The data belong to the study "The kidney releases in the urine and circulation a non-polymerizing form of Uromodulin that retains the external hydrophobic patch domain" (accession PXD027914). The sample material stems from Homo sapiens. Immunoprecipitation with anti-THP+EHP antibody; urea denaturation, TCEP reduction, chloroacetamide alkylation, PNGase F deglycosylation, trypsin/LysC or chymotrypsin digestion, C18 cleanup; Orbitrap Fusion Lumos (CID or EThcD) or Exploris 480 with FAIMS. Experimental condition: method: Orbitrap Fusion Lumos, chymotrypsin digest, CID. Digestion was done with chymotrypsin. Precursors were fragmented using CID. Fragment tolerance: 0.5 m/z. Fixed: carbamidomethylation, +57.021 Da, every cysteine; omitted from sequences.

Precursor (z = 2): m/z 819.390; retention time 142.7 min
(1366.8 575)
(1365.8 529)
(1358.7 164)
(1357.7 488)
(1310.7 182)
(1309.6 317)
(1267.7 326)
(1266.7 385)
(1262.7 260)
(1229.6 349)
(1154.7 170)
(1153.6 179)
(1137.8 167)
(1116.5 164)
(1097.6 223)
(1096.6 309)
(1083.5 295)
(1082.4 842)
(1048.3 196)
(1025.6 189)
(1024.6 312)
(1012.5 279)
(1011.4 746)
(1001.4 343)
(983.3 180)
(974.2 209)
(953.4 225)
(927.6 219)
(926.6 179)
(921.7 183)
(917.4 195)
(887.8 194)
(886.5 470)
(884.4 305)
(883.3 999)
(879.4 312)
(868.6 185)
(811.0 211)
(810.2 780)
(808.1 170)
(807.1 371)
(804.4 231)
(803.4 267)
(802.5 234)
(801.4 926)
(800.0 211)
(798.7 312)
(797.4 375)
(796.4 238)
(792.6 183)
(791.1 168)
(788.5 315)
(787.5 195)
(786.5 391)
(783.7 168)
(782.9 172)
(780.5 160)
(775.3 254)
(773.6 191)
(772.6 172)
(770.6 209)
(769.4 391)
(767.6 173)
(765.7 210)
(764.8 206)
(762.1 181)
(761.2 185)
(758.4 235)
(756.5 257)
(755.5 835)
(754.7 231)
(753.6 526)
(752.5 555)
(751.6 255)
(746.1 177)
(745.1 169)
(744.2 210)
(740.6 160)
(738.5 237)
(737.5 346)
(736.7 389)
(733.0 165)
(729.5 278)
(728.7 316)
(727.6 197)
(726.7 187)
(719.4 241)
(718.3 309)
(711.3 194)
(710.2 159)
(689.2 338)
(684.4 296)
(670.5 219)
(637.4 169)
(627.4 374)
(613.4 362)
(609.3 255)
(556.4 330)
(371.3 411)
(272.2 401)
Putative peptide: VLETLAQMDDLQDF, probability 99%
Molecular formula: C71H112N16O26S | Theoretical neutral mass: 1636.7654 Da | Matched intensity: 28% | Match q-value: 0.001 | Species: Homo sapiens | Residues whose order the peaks leave open: V1-L5, D13-F14
Labelled peaks: b5+ = 556.4 | b6-H2O+ = 609.3 | b6+ = 627.4 | y5+ = 637.4 | b7+ = 755.5 | b7+ isotope = 756.5 | prec-H2O++ = 810.2 | y7+ = 883.3 | y7+ isotope = 884.4 | b8+ = 886.5 | b9+ = 1001.4 | y8+ = 1011.4 | y8+ isotope = 1012.5 | y9+ = 1082.4 | y9+ isotope = 1083.5 | b10+ = 1116.5 | b11+ = 1229.6 | b12+ = 1357.7 | b12+ isotope = 1358.7